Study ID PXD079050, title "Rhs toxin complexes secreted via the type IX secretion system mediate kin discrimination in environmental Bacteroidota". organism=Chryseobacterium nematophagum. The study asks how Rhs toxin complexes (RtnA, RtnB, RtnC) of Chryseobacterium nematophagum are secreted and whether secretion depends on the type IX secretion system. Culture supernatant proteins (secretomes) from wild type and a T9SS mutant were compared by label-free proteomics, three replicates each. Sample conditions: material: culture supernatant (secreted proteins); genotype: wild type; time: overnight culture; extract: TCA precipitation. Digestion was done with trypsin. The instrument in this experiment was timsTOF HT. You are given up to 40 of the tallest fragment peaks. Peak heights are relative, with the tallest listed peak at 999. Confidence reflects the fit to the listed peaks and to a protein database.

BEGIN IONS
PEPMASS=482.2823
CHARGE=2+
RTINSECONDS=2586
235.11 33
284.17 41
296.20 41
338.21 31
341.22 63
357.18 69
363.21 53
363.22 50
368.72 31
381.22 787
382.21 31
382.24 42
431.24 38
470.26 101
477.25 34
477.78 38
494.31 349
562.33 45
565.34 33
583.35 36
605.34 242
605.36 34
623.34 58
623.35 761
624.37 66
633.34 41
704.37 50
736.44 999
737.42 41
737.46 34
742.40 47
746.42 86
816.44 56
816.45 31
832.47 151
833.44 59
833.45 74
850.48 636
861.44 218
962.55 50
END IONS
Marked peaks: 284.17 [y2+] | 381.22 [y3+] | 494.31 [y4+] | 623.35 [y5+] | 736.44 [y6+] | 368.72 [y6++] | 850.48 [y7+] | 341.22 [b3+] | 470.26 [b4+] | 583.35 [b5+] | 363.21 [y3-H2O+] | 605.34 [y5-H2O+] | 832.47 [y7-H2O+] | 833.45 [y7-NH3+] | 565.34 [b5-H2O+] | 357.18 [int NIE]
Likeliest peptide: LNIELPHK (0.99)
Mods: none
Chemical formula: C44H74N12O12
Theoretical neutral mass: 962.5549 Da
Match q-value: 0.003
Observed mass: 962.550 Da
Cleavage: one end was not made by the enzyme